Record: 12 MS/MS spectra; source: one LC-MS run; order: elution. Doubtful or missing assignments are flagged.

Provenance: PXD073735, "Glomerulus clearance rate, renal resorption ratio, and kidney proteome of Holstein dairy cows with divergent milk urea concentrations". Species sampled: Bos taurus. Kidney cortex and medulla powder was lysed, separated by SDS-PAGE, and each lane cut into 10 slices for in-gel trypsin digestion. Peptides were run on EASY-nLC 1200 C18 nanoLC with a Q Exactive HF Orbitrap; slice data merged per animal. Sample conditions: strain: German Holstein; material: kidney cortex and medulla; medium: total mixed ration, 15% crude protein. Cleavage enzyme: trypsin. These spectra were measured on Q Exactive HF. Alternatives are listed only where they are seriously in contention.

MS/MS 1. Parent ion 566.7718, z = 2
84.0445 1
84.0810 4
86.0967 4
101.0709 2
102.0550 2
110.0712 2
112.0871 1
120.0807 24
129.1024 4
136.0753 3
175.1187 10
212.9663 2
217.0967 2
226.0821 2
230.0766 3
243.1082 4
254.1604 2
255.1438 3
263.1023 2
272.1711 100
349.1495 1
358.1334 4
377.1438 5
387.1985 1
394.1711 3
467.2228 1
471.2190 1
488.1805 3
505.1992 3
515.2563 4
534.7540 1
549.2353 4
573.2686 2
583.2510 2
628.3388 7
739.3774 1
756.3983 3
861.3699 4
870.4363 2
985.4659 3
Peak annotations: 84.0445 [Q-NH3 immonium]; 86.0967 [L/I immonium]; 101.0709 [Q immonium]; 112.0871 [R-NH3 immonium]; 120.0807 [F immonium]; 175.1187 [y1+]; 230.0766 [int N(+0.98)N]; 243.1082 [int NQ]; 254.1604 [y2-H2O+]; 255.1438 [y2-NH3+]; 263.1023 [b2+]; 272.1711 [y2+]; 349.1495 [a3+]; 358.1334 [int N(+0.98)NQ]; 377.1438 [b3+]; 387.1985 [y3+]; 471.2190 [int N(+0.98)NQL]; 488.1805 [b4-NH3+]; 505.1992 [b4+]; 515.2563 [y4+]; 628.3388 [y5+]; 739.3774 [y6-NH3+]; 756.3983 [y6+]; 861.3699 [b7+]; 870.4363 [y7+]; 985.4659 [y8+]
ID: FN(+0.98)NQLQDPR
Confidence: confident
Could also be: none in contention
PTMs: deamidation on N2
Theoretical neutral mass: 1131.5309 Da

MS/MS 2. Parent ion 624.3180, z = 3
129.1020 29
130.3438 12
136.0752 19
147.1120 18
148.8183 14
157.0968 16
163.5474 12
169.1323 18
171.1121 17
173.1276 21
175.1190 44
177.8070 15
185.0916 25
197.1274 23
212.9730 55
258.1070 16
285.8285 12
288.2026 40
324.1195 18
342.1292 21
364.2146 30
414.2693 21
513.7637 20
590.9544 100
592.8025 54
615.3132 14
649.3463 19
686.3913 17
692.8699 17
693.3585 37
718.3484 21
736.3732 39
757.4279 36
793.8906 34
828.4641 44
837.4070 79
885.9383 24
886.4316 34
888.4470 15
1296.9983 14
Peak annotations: 157.0968 [int PS-CO]; 169.1323 [a2+]; 171.1121 [int LG]; 175.1190 [y1+]; 185.0916 [int PS]; 197.1274 [b2+]; 288.2026 [y2+]; 364.2146 [y6++]; 513.7637 [y9++]; 590.9544 [y17+++]; 592.8025 [y11++]; 649.3463 [y12++]; 692.8699 [y13++]; 718.3484 [b15-H2O++]; 736.3732 [y14++]; 793.8906 [y15++]; 837.4070 [y16++]; 885.9383 [y17++]
ID: VPSDSSLGTPSDGRPELR picked at isotope +1
Confidence: confident
Could also be: none in contention
PTMs: none
Theoretical neutral mass: 1868.9228 Da

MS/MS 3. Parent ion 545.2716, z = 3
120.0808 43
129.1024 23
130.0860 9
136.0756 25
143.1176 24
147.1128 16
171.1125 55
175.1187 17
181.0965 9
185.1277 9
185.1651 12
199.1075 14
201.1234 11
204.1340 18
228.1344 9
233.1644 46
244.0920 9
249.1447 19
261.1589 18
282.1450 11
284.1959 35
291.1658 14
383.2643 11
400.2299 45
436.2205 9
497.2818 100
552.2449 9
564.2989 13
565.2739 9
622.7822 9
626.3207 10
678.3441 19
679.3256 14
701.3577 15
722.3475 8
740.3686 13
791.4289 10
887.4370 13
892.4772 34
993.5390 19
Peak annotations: no assignments
ID: unidentified

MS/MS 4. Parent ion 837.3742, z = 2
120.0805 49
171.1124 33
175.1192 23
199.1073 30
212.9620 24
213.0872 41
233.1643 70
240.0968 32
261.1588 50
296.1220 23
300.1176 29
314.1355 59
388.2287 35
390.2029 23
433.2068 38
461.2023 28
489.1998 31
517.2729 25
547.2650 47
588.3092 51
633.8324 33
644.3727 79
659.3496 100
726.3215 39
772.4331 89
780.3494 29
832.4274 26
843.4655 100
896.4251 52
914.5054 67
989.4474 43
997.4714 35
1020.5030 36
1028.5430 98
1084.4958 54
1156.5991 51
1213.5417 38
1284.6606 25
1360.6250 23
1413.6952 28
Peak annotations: 120.0805 [F immonium]; 171.1124 [a2+]; 175.1192 [y1+]; 199.1073 [b2+]; 296.1220 [b3-H2O+]; 314.1355 [b3+]; 433.2068 [a4+]; 461.2023 [b4+]; 489.1998 [int PDFE]; 726.3215 [y6+]; 896.4251 [y8+]; 997.4714 [y9+]; 1084.4958 [y10+]; 1213.5417 [y11+]; 1360.6250 [y12+]
ID: TPDFESTGLYGAM(+31.99)PR
Confidence: probable
Could also be: none in contention
PTMs: dioxidation on M13
Theoretical neutral mass: 1672.7403 Da

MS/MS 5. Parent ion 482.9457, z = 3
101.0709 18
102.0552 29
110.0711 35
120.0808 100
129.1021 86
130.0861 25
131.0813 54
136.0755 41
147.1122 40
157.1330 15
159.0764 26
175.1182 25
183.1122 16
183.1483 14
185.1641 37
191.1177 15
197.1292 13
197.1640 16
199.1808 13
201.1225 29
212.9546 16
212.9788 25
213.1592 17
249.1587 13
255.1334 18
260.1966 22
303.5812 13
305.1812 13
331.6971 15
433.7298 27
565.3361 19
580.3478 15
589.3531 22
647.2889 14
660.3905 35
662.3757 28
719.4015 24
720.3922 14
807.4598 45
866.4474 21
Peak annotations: 101.0709 [Q immonium]; 102.0552 [E immonium]; 120.0808 [F immonium]; 129.1021 [y1-H2O+]; 130.0861 [y1-NH3+]; 147.1122 [y1+]; 260.1966 [y2+]; 331.6971 [y6++]; 565.3361 [y5+]; 580.3478 [b5-NH3+]; 662.3757 [y6+]; 719.4015 [y7+]
ID: KILQNEGPSAFLK picked at isotope +2
Confidence: probable
Could also be: none in contention
PTMs: none
Theoretical neutral mass: 1443.8086 Da

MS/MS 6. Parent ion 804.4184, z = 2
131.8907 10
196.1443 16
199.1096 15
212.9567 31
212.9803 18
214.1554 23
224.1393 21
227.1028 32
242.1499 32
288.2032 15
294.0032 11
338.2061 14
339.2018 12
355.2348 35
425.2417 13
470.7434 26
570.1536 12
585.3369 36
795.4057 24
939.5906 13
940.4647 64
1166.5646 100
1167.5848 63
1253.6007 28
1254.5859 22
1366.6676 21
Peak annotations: 199.1096 [int PE-CO]; 214.1554 [a2+]; 224.1393 [b2-H2O+]; 227.1028 [int PE]; 242.1499 [b2+]; 288.2032 [y2+]; 338.2061 [b3-NH3+]; 355.2348 [b3+]; 425.2417 [b4-NH3+]; 470.7434 [y8++]; 585.3369 [y5+]; 795.4057 [parent-H2O++]; 940.4647 [y8+]; 1166.5646 [y10+]; 1253.6007 [y11+]; 1366.6676 [y12+]
ID: QLLSPEPEEPAELR
Confidence: probable
Could also be: none in contention
PTMs: none
Theoretical neutral mass: 1606.8203 Da

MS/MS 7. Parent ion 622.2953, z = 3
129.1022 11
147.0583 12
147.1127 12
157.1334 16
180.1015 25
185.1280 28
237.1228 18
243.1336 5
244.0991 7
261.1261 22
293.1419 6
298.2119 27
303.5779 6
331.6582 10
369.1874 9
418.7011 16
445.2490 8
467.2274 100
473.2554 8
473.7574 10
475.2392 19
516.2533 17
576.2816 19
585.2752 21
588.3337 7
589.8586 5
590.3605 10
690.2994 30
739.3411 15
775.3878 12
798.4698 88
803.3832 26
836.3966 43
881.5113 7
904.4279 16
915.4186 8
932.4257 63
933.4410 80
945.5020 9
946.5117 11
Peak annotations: 129.1022 [y1-H2O+]; 147.1127 [y1+]; 243.1336 [int LE]; 369.1874 [b3+]; 418.7011 [y7++]; 467.2274 [y8++]; 516.2533 [b4+]; 576.2816 [y5+]; 690.2994 [b5+]; 739.3411 [y6+]; 775.3878 [a6+]; 803.3832 [b6+]; 836.3966 [y7+]; 904.4279 [a7+]; 932.4257 [b7+]; 933.4410 [y8+]
ID: RPDFC(+71.04)LEPPYTGPC(+71.04)K
Confidence: confident
Could also be: none in contention
PTMs: propionamide on C5 and propionamide on C14
Theoretical neutral mass: 1863.8648 Da

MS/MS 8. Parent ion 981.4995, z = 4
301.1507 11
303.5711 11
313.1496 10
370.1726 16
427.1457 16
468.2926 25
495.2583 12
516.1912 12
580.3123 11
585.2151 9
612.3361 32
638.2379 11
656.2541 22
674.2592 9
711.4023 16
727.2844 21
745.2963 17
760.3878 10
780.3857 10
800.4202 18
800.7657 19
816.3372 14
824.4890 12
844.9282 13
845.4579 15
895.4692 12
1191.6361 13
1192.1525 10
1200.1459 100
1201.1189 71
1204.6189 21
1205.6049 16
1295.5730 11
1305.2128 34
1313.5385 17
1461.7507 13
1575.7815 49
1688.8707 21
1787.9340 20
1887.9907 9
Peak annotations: 301.1507 [int ASAA]; 313.1496 [int PSQ]; 370.1726 [int QGPS]; 427.1457 [b4-H2O+]; 468.2926 [y4+]; 516.1912 [b5+]; 585.2151 [b6-H2O+]; 656.2541 [b7-H2O+]; 674.2592 [b7+]; 727.2844 [b8-H2O+]; 745.2963 [b8+]; 800.4202 [y24+++]; 816.3372 [b9+]; 844.9282 [y16++]; 1191.6361 [y24-NH3++]; 1200.1459 [y24++]; 1204.6189 [y10+]; 1295.5730 [b14-H2O+]; 1305.2128 [y26++]; 1313.5385 [b14+]; 1461.7507 [y13+]; 1575.7815 [y15+]; 1688.8707 [y16+]; 1787.9340 [y17+]; 1887.9907 [y39-H2O++]
ID: EAEDASAAAQGPSQPLPGTASVVVIGGGSLGC(+71.04)QTLYHLAK picked at isotope +1
Confidence: probable
Could also be: none in contention
PTMs: propionamide on C32
Theoretical neutral mass: 3920.9578 Da

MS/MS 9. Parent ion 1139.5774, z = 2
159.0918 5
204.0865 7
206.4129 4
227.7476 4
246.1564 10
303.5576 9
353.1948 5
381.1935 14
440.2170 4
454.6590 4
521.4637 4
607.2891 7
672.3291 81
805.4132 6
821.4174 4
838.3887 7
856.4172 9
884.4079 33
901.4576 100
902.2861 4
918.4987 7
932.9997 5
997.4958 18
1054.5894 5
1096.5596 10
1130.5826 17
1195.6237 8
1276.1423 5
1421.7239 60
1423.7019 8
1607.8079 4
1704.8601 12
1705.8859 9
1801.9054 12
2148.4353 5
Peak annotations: 159.0918 [W immonium]; 246.1564 [y2+]; 381.1935 [int PPW]; 607.2891 [int PPWPE]; 672.3291 [y6+]; 856.4172 [b8+]; 884.4079 [y8+]; 901.4576 [y16++]; 997.4958 [y9+]; 1096.5596 [y10+]; 1195.6237 [y11+]; 1421.7239 [y13+]; 1607.8079 [y14+]; 1704.8601 [y15+]; 1801.9054 [y16+]
ID: TSLSSPPWPEVVLPDPAEEAR picked at isotope +1
Confidence: confident
Could also be: none in contention
PTMs: none
Theoretical neutral mass: 2276.1325 Da

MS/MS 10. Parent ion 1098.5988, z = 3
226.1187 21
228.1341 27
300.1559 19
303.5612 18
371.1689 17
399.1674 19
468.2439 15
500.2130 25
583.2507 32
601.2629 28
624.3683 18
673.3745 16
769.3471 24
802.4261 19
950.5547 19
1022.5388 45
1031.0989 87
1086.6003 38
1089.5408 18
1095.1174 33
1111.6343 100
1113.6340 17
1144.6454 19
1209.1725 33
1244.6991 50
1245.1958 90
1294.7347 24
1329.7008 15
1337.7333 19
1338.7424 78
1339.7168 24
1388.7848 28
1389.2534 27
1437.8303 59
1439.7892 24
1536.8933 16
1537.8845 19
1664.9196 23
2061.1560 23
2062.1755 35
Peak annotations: 226.1187 [int QP]; 228.1341 [int VQ]; 371.1689 [int PVC(+71.04)]; 399.1674 [b3-H2O+]; 500.2130 [b4-H2O+]; 601.2629 [b5-H2O+]; 624.3683 [int PSVLQV]; 673.3745 [y5+]; 802.4261 [y6+]; 1031.0989 [y18++]; 1086.6003 [y19-NH3++]; 1095.1174 [y19++]; 1111.6343 [y9+]; 1144.6454 [y20++]; 1209.1725 [y21++]; 1244.6991 [y22++]; 1245.1958 [y22++ M+1]; 1337.7333 [y24++]; 1338.7424 [y11+]; 1437.8303 [y12+]; 1536.8933 [y13+]; 1537.8845 [y13+ M+1]; 1664.9196 [y14+]; 2061.1560 [y18+]; 2062.1755 [y18+ M+1]
ID: ETWTTSVAEVQPSVLQVVNLPLVERPVC(+71.04)K picked at isotope +1
Confidence: probable
Could also be: none in contention
PTMs: propionamide on C28
Theoretical neutral mass: 3291.7537 Da

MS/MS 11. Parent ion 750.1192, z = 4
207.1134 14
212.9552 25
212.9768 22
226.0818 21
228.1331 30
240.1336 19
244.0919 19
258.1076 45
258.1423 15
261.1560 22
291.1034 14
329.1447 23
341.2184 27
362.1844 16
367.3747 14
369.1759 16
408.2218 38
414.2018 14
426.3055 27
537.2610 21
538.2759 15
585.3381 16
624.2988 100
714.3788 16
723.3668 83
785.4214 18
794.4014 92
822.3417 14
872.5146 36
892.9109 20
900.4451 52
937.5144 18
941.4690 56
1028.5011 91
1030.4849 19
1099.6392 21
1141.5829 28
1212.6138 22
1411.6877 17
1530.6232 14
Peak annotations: 226.0818 [int NE-H2O]; 228.1331 [int VQ]; 240.1336 [int AVS-H2O]; 244.0919 [int NE]; 258.1076 [int QE]; 258.1423 [int AVS]; 261.1560 [y2+]; 329.1447 [int DVN]; 341.2184 [b4+]; 362.1844 [y6++]; 408.2218 [y3+]; 537.2610 [y4+]; 585.3381 [b6+]; 624.2988 [y5+]; 714.3788 [b7+]; 723.3668 [y6+]; 785.4214 [b8+]; 794.4014 [y7+]; 900.4451 [b9+]; 941.4690 [y8+]; 1028.5011 [y9+]; 1141.5829 [y10+]; 1212.6138 [y11+]
ID: LLGGLMEADVNEEGVQEALSFAVSEFNK picked at isotope +1
Confidence: probable
Could also be: none in contention
PTMs: none
Theoretical neutral mass: 2995.4485 Da

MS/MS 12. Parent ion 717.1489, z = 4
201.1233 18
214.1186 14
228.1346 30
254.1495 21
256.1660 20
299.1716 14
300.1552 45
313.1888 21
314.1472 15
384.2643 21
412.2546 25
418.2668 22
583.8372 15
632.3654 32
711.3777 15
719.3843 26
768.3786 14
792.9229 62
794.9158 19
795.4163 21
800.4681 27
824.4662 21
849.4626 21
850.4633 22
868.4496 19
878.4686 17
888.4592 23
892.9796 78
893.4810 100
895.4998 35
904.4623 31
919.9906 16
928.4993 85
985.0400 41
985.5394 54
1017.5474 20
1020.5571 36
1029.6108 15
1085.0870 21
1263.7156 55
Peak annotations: 201.1233 [y2-NH3+]; 214.1186 [int VN]; 228.1346 [int AGV]; 256.1660 [b3+]; 313.1888 [b4+]; 314.1472 [int NAQ]; 412.2546 [b5+]; 418.2668 [y4+]; 583.8372 [y10++]; 632.3654 [y11++]; 719.3843 [y12++]; 792.9229 [y13++]; 800.4681 [y7+]; 824.4662 [b9+]; 849.4626 [y14++]; 878.4686 [b10-NH3+]; 892.9796 [y15++]; 893.4810 [y15++ M+1]; 895.4998 [b10+]; 919.9906 [y16-NH3++]; 928.4993 [y16++]; 985.0400 [y17++]; 985.5394 [y17++ M+1]; 1020.5571 [y18++]; 1029.6108 [y9+]; 1263.7156 [y11+]
ID: ALAGVVNAQALASIFC(+71.04)PHTKPWVSLAK picked at isotope +2
Confidence: confident
Could also be: none in contention
PTMs: propionamide on C16
Theoretical neutral mass: 2862.5578 Da